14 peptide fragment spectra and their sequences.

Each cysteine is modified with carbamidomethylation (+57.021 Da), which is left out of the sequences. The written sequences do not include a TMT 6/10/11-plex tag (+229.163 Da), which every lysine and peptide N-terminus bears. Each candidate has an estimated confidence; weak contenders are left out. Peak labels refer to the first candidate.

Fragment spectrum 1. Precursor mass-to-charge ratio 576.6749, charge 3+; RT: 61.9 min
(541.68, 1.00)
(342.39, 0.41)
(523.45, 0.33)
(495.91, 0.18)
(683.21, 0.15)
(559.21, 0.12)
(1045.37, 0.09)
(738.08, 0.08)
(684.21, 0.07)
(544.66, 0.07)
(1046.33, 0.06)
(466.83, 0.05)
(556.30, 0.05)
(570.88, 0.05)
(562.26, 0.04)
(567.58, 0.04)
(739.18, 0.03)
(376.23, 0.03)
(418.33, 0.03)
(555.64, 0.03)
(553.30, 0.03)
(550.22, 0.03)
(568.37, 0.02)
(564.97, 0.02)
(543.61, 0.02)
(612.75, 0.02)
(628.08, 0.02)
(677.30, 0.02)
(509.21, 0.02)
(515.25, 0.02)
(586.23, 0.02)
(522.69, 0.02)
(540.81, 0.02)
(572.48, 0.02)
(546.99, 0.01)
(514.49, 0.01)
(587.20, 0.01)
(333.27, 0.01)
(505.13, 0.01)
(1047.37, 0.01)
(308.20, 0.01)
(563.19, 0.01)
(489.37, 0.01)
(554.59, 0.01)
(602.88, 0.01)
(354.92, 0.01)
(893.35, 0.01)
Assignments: y1 = 376.23, y4 = 683.21, y4^2+ = 342.39, y7^2+ = 495.91, b5 = 738.08, b6^2+ = 418.33, b7^2+ = 466.83, b8 = 1045.37, b8^2+ = 523.45, y4 M+1 = 684.21, b5 M+1 = 739.18, b8 M+1 = 1046.33
Rank 1: GSSYNPPLPPLK
Confidence: secure, 99%

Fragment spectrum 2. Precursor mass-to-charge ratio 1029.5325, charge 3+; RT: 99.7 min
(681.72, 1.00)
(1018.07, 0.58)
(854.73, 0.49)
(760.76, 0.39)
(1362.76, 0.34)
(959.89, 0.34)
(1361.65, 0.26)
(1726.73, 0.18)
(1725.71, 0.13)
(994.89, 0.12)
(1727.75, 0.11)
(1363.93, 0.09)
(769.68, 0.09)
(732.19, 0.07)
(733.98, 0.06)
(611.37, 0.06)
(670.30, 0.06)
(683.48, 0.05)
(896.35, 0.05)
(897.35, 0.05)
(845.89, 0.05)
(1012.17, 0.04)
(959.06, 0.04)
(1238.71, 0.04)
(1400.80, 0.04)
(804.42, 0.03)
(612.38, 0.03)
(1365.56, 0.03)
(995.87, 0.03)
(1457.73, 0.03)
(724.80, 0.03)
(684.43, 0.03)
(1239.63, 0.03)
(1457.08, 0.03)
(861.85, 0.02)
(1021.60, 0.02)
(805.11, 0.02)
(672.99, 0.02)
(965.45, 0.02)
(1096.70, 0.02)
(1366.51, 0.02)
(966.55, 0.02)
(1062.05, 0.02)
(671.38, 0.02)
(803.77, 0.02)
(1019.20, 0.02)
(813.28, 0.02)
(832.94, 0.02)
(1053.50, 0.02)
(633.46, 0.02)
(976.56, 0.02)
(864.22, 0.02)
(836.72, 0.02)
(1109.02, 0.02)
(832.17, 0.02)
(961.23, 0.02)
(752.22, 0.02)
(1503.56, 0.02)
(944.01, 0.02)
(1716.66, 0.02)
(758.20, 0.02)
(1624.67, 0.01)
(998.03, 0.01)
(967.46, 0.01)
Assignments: y5 = 611.37, y8 = 965.45, y12 = 1361.65, y12^2+ = 681.72, y16^2+ = 861.85, y27^2+ = 1400.80, b5 = 670.30, b7 = 896.35, b12 = 1365.56, b14^2+ = 769.68, b15 = 1624.67, b16 = 1725.71, b19^2+ = 1018.07, b14-H2O^2+ = 760.76, b16-H2O^2+ = 854.73, b5 M+1 = 671.38, b12 M+1 = 1366.51
Rank 1: GPSAQPEPDTGVTASTPPDSPQEPLLLR
Confidence: probable, 90%

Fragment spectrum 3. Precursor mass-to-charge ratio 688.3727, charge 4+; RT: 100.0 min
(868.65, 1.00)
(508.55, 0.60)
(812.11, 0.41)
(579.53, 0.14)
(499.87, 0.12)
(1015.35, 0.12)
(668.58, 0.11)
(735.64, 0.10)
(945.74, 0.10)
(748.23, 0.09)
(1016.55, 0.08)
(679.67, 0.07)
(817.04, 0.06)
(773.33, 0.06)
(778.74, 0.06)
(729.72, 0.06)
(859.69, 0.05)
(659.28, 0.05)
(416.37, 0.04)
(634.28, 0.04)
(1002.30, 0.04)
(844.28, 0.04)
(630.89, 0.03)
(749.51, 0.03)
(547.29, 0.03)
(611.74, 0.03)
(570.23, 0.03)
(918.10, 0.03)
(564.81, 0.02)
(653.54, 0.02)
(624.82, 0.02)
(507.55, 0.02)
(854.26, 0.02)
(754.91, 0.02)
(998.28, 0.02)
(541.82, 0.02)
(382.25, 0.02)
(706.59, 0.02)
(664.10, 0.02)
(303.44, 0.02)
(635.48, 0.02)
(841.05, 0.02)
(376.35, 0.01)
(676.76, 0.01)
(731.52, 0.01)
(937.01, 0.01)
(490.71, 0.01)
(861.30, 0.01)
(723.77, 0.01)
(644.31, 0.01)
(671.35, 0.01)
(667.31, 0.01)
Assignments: y4 = 547.29, y5 = 634.28, y6 = 748.23, y9 = 1015.35, y9^2+ = 508.55, y10^2+ = 564.81, b13^2+ = 812.11, b14^2+ = 868.65, b16^2+ = 945.74, b17^2+ = 1002.30, y5 M+1 = 635.48, y9 M+1 = 1016.55
Rank 1: VDSILLTHIGDDNLPGINSMLQR
Confidence: secure, 99%

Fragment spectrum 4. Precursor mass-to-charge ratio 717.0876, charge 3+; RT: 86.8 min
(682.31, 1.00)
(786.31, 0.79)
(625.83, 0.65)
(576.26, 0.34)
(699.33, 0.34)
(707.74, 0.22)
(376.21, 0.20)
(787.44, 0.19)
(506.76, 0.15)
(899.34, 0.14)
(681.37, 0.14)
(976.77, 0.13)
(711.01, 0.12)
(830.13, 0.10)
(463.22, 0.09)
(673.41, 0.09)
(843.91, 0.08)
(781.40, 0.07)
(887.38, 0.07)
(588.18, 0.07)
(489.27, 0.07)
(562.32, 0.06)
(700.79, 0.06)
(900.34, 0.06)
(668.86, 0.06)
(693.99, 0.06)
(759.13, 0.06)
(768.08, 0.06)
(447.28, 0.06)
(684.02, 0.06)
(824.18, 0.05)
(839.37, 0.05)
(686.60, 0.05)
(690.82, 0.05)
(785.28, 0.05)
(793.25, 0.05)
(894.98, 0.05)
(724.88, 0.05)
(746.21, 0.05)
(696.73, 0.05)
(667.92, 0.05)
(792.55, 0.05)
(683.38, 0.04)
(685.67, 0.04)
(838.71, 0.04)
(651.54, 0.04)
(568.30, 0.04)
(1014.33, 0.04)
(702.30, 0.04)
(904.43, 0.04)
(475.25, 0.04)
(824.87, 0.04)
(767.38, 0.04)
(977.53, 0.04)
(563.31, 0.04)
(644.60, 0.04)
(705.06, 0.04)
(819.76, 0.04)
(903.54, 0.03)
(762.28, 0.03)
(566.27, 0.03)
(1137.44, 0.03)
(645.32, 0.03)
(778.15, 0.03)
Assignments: y1 = 376.21, y2 = 463.22, y3 = 576.26, y5 = 786.31, b7 = 899.34, b8 = 1014.33, b11^2+ = 682.31, b14^2+ = 843.91, b15^2+ = 887.38, b11-H2O^2+ = 673.41, b10^2+ or y9^2+ = 625.83, precursor-H2O^3+ = 711.01, b7 M+1 = 900.34
Rank 1: LGPAAEMDHVIPLLSK
Confidence: secure, 99%

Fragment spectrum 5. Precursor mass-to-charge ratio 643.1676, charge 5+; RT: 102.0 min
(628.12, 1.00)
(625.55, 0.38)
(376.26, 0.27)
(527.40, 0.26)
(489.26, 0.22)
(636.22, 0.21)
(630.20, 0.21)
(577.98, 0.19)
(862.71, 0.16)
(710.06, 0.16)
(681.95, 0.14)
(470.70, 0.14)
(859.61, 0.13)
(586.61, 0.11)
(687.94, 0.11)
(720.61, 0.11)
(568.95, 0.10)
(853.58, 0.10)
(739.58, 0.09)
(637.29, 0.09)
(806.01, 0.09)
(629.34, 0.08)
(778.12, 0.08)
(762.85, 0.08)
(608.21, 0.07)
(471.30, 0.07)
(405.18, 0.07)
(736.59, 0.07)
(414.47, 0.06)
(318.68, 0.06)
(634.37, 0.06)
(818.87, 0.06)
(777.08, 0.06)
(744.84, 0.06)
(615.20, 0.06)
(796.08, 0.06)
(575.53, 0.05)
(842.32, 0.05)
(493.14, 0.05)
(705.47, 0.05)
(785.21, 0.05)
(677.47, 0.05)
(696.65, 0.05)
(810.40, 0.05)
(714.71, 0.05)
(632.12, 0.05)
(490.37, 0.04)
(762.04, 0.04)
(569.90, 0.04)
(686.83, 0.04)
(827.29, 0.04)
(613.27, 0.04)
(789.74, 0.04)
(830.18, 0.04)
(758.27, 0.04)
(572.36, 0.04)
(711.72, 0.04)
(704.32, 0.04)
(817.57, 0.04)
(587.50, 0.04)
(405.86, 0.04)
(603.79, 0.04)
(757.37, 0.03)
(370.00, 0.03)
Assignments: y1 = 376.26, y2 = 489.26, y3 = 636.22, y11^2+ = 687.94, b7 = 827.29, b9^2+ = 527.40, b10^2+ = 577.98, b15^2+ = 806.01, b16^2+ = 862.71, b16-H2O^2+ = 853.58, y2 M+1 = 490.37, y3 M+1 = 637.29
Rank 1: VPAATSAIITNDGIGINPAQTAGNVFLK
Confidence: probable, 90%

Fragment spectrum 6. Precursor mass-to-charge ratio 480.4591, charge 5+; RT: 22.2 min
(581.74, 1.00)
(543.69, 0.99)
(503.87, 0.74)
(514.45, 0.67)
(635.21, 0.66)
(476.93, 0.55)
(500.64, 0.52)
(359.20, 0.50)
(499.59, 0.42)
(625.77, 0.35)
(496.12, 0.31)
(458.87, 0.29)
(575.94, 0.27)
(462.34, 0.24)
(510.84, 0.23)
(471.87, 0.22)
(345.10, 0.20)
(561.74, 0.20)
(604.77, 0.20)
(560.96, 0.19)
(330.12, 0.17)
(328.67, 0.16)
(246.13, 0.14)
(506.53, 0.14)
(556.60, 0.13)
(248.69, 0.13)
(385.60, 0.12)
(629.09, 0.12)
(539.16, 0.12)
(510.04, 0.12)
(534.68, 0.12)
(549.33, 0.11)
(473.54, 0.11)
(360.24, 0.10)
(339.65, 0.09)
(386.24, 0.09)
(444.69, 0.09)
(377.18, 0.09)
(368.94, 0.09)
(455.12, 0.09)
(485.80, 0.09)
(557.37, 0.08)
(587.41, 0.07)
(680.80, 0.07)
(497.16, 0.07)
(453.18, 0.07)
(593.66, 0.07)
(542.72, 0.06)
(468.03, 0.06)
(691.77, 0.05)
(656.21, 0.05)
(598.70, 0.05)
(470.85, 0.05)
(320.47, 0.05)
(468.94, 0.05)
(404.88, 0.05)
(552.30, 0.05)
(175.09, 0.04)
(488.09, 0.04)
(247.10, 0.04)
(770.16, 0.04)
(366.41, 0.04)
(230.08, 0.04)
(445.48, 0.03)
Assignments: y1 = 175.09, y2 = 246.13, y3 = 359.20, y4 = 496.12, y4^2+ = 248.69, y5 = 656.21, y5^2+ = 328.67, y6^2+ = 385.60, y8^2+ = 485.80, y10^2+ = 593.66, y12^2+ = 691.77, b1 = 345.10, b4^2+ = 330.12, b10^3+ = 500.64, b12^3+ = 581.74, b13^3+ = 635.21, y9^2+ or b11^3+ = 543.69, y3 M+1 = 360.24, y4 M+1 = 497.16
Rank 1: DGTRKPVTDAENCHLAR
Confidence: secure, 99%

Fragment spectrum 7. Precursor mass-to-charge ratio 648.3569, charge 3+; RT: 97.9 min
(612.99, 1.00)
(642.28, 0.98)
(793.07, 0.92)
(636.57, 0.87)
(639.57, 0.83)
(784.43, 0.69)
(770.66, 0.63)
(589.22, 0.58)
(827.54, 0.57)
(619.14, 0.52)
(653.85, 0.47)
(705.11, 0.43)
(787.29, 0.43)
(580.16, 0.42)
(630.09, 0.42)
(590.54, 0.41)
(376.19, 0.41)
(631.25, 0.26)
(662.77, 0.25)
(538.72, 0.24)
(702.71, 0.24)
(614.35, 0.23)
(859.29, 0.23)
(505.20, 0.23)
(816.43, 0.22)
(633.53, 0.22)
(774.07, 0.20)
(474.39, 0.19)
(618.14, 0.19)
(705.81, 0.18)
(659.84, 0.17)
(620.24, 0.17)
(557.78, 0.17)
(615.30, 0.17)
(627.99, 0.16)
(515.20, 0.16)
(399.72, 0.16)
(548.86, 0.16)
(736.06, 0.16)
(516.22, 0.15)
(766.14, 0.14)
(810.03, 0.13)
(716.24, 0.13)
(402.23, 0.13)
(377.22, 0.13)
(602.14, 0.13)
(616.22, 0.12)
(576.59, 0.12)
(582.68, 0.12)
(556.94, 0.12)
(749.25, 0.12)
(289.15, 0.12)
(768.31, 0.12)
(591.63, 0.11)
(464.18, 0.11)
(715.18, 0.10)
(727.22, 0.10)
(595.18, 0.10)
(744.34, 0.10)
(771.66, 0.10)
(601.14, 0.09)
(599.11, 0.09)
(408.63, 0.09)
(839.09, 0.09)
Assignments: y1 = 376.19, y2 = 505.20, y3 = 619.14, y11^2+ = 770.66, b6 = 816.43, b6^2+ = 408.63, b7^2+ = 474.39, b8^2+ = 538.72, b9^2+ = 589.22, b10^2+ = 662.77, b12^2+ = 784.43, b10-H2O^2+ = 653.85, a1 = 289.15, precursor-H2O^3+ = 642.28, y1 M+1 = 377.22, y3 M+1 = 620.24
Rank 1: SSLVSLMETFNEK
Confidence: secure, 99%

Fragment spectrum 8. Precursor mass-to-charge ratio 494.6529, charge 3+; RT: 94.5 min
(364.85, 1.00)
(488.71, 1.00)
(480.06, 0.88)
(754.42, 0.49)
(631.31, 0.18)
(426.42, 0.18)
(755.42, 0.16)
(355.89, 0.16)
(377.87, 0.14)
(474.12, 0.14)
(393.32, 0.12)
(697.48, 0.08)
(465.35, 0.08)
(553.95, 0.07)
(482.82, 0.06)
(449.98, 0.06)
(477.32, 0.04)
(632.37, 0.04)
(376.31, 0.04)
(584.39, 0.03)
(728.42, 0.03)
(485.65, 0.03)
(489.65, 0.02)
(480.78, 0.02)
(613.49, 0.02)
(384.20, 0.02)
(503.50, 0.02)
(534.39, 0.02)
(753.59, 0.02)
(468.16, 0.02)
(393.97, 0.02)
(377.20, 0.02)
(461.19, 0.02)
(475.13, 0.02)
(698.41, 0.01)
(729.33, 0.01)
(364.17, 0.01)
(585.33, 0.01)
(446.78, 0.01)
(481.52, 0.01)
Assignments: y1 = 376.31, y2 = 477.32, y4 = 631.31, y5 = 728.42, y5^2+ = 364.85, y6^2+ = 393.32, y7^2+ = 449.98, b3 = 584.39, b4 = 697.48, b5 = 754.42, b5^2+ = 377.87, b6^2+ = 426.42, b8^2+ = 503.50, b9^2+ = 553.95, y5-H2O^2+ = 355.89, precursor-H2O^3+ = 488.71, b3 M+1 = 585.33, y4 M+1 = 632.37, b4 M+1 = 698.41, y5 M+1 = 729.33, b5 M+1 = 755.42
Rank 1: ILQLGPPGTK
Confidence: secure, 99%

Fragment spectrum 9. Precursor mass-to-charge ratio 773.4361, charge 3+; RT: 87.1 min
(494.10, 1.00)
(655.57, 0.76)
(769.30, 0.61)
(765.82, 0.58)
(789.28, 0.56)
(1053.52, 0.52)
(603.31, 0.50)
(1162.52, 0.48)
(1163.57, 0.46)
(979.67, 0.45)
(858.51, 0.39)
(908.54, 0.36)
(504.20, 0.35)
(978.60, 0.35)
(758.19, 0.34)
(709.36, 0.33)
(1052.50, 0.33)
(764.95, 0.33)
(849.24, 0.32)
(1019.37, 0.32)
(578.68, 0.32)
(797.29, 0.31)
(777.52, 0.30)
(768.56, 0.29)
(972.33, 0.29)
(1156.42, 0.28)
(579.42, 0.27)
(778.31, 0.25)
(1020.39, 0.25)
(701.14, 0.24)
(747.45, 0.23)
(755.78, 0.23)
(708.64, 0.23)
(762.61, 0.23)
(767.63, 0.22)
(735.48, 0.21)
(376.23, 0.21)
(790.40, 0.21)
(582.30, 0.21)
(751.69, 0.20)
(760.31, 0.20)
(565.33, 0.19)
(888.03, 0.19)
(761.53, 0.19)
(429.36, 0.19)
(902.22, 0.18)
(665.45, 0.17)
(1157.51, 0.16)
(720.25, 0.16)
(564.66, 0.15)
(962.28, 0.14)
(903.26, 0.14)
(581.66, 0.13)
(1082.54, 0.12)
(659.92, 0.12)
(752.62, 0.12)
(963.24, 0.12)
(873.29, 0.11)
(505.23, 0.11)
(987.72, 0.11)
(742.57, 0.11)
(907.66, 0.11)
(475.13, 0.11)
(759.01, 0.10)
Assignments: y1 = 376.23, y2 = 504.20, y3 = 603.31, y4 = 789.28, y7 = 1162.52, y7^2+ = 581.66, y10^2+ = 735.48, y14^2+ = 987.72, b4 = 720.25, b5 = 849.24, b7 = 1019.37, b8 = 1156.42, b8^2+ = 578.68, b10^2+ = 709.36, b11^2+ = 765.82, b12^2+ = 858.51, b14^2+ = 972.33, precursor-H2O^3+ = 767.63, y2 M+1 = 505.23, y4 M+1 = 790.40, b7 M+1 = 1020.39, b8 M+1 = 1157.51
Rank 1: DYVLELGHPYLWVQK
Confidence: secure, 99%

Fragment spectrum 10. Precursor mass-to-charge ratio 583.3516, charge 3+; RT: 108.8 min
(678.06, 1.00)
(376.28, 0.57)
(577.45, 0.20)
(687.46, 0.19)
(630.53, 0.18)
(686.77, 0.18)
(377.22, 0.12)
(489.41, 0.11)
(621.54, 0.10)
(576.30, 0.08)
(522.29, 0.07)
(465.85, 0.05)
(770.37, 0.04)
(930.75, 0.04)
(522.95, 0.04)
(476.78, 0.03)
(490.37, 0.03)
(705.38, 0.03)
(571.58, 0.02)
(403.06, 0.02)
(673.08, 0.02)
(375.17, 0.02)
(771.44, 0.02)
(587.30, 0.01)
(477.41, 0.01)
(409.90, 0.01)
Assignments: y1 = 376.28, y2 = 489.41, y3 = 576.30, y4 = 705.38, b5 = 770.37, b6 = 930.75, b6^2+ = 465.85, b7^2+ = 522.29, b9^2+ = 630.53, b10^2+ = 686.77, b9-H2O^2+ = 621.54, b10-H2O^2+ = 678.06, precursor-H2O^3+ = 577.45, y1 M+1 = 377.22, y2 M+1 = 490.37, b5 M+1 = 771.44
Rank 1: VSQLLCLESIK
Confidence: secure, 99%

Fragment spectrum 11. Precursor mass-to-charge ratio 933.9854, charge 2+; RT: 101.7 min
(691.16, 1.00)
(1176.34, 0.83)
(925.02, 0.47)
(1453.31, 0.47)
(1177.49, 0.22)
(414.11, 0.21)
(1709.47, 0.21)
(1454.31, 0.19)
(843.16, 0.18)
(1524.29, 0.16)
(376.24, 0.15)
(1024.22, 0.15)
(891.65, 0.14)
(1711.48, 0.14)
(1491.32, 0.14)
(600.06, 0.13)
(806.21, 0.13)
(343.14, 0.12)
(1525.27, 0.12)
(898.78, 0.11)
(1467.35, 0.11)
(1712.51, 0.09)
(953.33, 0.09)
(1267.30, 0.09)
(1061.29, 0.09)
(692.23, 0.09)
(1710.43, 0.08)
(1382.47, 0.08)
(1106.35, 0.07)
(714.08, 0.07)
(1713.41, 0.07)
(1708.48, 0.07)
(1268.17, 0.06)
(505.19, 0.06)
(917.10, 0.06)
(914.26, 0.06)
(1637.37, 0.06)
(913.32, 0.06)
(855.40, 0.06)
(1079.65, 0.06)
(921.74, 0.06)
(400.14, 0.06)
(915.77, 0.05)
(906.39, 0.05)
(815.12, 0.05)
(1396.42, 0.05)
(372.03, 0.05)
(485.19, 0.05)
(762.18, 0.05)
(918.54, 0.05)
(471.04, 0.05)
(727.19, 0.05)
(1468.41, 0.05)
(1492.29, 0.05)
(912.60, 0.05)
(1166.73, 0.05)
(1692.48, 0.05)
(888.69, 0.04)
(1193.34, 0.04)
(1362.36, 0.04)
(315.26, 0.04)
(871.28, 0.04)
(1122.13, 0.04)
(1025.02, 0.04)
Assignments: y2 = 505.19, y3 = 691.16, y4 = 806.21, y5 = 953.33, y6 = 1024.22, y8 = 1267.30, y9 = 1396.42, y10 = 1467.35, b2 = 400.14, b3 = 471.04, b4 = 600.06, b5 = 714.08, b6 = 843.16, b7 = 914.26, b8 = 1061.29, b9 = 1176.34, b10 = 1362.36, b11 = 1491.32, a2 = 372.03, a6 = 815.12, precursor-H2O^2+ = 925.02, y3 M+1 = 692.23, b9 M+1 = 1177.49, y8 M+1 = 1268.17, y10 M+1 = 1468.41, b11 M+1 = 1492.29
Rank 1: GIAENEAFDWEK
Confidence: secure, 99%

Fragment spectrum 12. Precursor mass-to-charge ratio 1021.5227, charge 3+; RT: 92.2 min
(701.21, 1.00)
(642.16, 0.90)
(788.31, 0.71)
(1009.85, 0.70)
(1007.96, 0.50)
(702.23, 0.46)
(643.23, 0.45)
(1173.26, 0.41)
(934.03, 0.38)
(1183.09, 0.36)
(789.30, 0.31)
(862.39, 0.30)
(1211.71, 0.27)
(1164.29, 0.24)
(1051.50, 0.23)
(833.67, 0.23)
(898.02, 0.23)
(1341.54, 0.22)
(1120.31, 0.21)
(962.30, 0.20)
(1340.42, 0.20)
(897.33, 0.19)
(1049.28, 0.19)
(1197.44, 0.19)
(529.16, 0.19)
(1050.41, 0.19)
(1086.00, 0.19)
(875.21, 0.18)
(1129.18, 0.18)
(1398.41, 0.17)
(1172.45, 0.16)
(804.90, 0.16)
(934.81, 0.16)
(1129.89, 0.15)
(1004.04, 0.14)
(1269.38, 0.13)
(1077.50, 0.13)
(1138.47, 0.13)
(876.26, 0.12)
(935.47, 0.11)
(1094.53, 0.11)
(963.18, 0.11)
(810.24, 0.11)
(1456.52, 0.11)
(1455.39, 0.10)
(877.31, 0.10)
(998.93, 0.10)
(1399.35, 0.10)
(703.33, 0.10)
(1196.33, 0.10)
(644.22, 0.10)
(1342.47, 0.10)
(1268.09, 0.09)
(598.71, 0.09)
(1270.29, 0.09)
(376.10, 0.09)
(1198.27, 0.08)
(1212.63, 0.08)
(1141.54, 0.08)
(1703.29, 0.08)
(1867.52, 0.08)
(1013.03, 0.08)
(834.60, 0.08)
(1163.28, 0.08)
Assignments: y1 = 376.10, y4 = 701.21, y5 = 788.31, y6 = 875.21, y7 = 962.30, y8 = 1049.28, y9 = 1196.33, y9^2+ = 598.71, y13^2+ = 804.90, y14^2+ = 833.67, y15^2+ = 862.39, b3 = 529.16, b4 = 642.16, b6 = 810.24, b7 = 897.33, b10 = 1269.38, b11 = 1340.42, b17^2+ = 934.03, b18^2+ = 1007.96, b20^2+ = 1094.53, b22-H2O^2+ = 1172.45, b4 M+1 = 643.23, y4 M+1 = 702.23, y5 M+1 = 789.30, y6 M+1 = 876.26, y7 M+1 = 963.18, b10 M+1 = 1270.29
Rank 1: EGLLPASDQEAGGPSDIFSSSSPLDK
Confidence: secure, 99%

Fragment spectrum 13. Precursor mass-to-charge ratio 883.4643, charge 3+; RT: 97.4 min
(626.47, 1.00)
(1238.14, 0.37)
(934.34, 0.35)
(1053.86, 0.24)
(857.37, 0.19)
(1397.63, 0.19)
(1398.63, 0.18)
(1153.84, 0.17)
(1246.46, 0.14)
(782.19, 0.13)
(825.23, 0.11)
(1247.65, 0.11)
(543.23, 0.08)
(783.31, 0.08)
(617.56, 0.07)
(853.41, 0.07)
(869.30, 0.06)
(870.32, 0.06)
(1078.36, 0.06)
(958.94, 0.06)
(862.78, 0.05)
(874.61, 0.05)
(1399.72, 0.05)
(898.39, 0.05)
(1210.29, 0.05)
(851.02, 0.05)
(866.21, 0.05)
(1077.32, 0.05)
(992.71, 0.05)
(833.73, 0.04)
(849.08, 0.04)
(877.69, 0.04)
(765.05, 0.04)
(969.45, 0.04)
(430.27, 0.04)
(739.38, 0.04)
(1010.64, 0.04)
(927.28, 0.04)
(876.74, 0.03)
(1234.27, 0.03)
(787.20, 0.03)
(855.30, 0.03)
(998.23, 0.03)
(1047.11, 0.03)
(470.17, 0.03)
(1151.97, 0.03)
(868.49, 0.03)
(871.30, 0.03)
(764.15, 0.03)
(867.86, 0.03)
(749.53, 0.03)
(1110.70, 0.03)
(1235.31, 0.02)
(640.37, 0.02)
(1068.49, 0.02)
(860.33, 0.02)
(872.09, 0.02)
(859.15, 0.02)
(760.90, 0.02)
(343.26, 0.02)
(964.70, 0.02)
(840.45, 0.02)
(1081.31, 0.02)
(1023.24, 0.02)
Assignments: y6 = 782.19, y10^2+ = 626.47, y14^2+ = 840.45, y18^2+ = 1053.86, y20^2+ = 1153.84, b1 = 343.26, b2 = 430.27, b3 = 543.23, b4 = 640.37, b5 = 739.38, b7 = 969.45, b8 = 1068.49, b11 = 1397.63, b15^2+ = 934.34, y6-H2O = 764.15, y6 M+1 = 783.31, b11 M+1 = 1398.63
Rank 1: LSIPVMVVTLDPTRDQCFGDR
Confidence: secure, 99%

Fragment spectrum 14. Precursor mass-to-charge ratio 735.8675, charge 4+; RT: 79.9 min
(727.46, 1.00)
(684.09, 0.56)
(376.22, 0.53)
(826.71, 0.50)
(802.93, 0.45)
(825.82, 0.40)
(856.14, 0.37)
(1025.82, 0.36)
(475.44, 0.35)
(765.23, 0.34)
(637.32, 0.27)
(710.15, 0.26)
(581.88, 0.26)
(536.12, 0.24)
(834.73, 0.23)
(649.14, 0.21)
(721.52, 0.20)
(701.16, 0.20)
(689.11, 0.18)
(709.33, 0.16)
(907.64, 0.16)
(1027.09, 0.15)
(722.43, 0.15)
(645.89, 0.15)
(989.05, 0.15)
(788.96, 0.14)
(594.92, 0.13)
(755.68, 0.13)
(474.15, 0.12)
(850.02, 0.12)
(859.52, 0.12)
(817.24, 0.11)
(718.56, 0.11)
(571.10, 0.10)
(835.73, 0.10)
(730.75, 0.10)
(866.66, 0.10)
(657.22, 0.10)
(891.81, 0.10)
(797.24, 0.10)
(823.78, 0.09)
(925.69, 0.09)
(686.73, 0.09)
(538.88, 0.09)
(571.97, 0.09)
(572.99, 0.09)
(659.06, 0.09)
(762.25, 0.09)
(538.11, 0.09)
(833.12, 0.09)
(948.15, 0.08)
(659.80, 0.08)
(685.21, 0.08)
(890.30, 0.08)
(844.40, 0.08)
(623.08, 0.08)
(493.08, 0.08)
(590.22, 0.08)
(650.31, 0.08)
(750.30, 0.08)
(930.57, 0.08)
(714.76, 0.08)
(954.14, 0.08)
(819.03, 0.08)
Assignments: y1 = 376.22, y2 = 475.44, y3 = 590.22, y12^2+ = 825.82
Rank 1: NLCWGSQSQPLYETVEDNDVK
Confidence: probable, 90%

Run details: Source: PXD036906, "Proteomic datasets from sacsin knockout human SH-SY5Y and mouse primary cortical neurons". The origin of the sample is Mus musculus. Proteins were cut into peptides with trypsin. Fragmentation | CID. Low-resolution MS/MS; allow 0.5 m/z on fragment masses.